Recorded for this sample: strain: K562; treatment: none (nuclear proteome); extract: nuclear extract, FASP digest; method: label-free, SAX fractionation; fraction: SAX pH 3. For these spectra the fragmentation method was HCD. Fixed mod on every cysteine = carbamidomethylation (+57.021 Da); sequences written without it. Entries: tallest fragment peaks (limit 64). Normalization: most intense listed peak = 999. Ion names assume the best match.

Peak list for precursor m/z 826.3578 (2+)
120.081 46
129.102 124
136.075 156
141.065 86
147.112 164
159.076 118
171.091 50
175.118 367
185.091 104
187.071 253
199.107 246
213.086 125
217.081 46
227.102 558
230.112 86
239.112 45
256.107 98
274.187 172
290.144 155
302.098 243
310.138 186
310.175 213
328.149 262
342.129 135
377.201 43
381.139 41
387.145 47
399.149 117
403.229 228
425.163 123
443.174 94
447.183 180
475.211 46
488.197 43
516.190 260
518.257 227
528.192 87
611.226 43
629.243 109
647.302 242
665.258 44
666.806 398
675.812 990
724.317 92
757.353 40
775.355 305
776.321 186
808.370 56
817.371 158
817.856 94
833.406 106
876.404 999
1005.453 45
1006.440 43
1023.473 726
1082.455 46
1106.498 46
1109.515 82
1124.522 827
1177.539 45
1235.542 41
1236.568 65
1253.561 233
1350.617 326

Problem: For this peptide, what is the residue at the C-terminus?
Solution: Arginine, written R.

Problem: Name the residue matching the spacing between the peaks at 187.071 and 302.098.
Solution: The gap amounts to 115.027; the matching residue is aspartate (D) at residue mass 115.027.

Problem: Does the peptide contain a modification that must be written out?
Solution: Nope.

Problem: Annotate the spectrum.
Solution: 175.12 is y1 +R | 290.14 is y2 +D | 403.23 is y3 +I | 518.26 is y4 +D | 647.30 is y5 +E | 775.36 is y6 +Q | 876.40 is y7 +T | 1023.47 is y8 +F | 1124.52 is y9 +T | 1253.56 is y10 +E | 1350.62 is y11 +P | 675.81 is y11^2 | 187.07 is b2 +GE | 302.10 is b3 +D | 399.15 is b4 +P | 528.19 is b5 +E | 629.24 is b6 +T | 757.35 is y6-H2O | 1005.45 is y8-H2O | 1006.44 is y8-NH3 | 1235.54 is y10-H2O | 666.81 is y11-H2O^2 | 724.32 is y12-H2O^2 | 381.14 is b4-H2O | 611.23 is b6-H2O | 159.08 is a2 | 185.09 is int(DP-CO) | 199.11 is int(PE-CO) | 213.09 is int(DP) | 227.10 is int(PE) | 230.11 is int(TQ) | 310.14 is int(PET-H2O) | 328.15 is int(PET) | 342.13 is int(EDP) | 443.17 is int(DPET) | 120.08 is imm F

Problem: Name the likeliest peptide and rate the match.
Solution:
1. GEDPETFTQEDIDR (confidence 99%)

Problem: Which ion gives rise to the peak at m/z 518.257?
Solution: The m/z 518.257 peak is y4, meaning the last 4 residues (DIDR), charge 1+.